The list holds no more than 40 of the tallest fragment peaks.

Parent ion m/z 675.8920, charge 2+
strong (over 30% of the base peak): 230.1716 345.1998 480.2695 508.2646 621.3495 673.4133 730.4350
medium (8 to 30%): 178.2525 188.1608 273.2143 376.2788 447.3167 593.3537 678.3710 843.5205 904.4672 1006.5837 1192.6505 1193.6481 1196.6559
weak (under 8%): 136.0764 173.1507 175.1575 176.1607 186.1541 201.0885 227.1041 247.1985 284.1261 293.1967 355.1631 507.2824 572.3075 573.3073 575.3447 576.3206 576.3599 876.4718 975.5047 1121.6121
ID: (+229.16)-DYIGPEAK(+229.16)
Match confidence: 99%
PTMs: a TMT 6/10/11-plex tag on the N-terminus and a TMT 6/10/11-plex tag on K8 | Chemical formula: C56[13C]8H101N11[15N]2O18 | Calculated mass: 1349.7597 Da | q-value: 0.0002 | From protein: aspartate kinase (Dhaf_3243, B8G1K9) | Location: 308-315 | Protein's organism: Desulfitobacterium hafniense | Order not shown by the fragments: none
Fragment annotation: 345.1998 [b1] | 508.2646 [b2] | 230.1716 [whole tag] | 730.4350 [y5] | 480.2695 [a2] | 621.3495 [b3] | 673.4133 [y4] | 447.3167 [y2] | 376.2788 [y1] | 593.3537 [a3] | 678.3710 [b4] | 1006.5837 [y7] | 904.4672 [b6] | 843.5205 [y6] | 975.5047 [b7] | 284.1261 [internal GPE] | 876.4718 [a6] | 576.3599 [y3] | 136.0764 [immonium Y] | 355.1631 [internal GPEA] | 201.0885 [internal EA] | 227.1041 [internal PE]

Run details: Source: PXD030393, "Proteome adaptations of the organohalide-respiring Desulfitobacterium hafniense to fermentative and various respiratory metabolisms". Species sampled: Desulfitobacterium hafniense DCB-2. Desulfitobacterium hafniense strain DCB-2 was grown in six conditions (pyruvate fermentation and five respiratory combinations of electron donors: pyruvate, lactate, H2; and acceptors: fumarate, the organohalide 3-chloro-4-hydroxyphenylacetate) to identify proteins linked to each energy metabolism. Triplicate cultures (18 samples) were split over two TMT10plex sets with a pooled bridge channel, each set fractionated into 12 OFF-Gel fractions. The sample: strain: DCB-2; material: cells; extract: OFF-Gel peptide fraction; fraction: 01. Enzyme used for proteolysis: trypsin. Which instrument and fragmentation? Orbitrap Fusion Lumos and HCD.